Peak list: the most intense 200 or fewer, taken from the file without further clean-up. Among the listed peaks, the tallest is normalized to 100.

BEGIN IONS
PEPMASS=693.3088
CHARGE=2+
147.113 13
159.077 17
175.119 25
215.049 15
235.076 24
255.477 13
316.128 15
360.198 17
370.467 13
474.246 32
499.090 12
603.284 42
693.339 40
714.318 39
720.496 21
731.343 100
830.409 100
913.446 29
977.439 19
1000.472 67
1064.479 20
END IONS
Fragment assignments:
175.119 → y1
360.198 → y3
474.246 → y4
603.284 → y5
731.343 → y6
830.409 → y7
977.439 → y8
1064.479 → y9
159.077 → b2
714.318 → y6-NH3
913.446 → y8-CH4SO
235.076 → internal SM[Oxidation]
Hits:
1. TGYSM[Oxidation]VQENGQR	0.99
Molecular formula: C55H88N18O22S | Explained intensity: 69% | Backbone bonds with an ion: 9 of 11 | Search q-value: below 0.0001 | Protein's organism: Homo sapiens | Observed mass: 1384.603 Da

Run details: The sample analysed here came from Homo sapiens. The sample: material: cells; extract: streptavidin pull-down of biotinylated proteins. Peptides were produced with trypsin as the protease. Analysis was carried out on Q Exactive HF. Peaks come from MaxQuant's processed lists, in which most multiply charged fragments are given as 1+.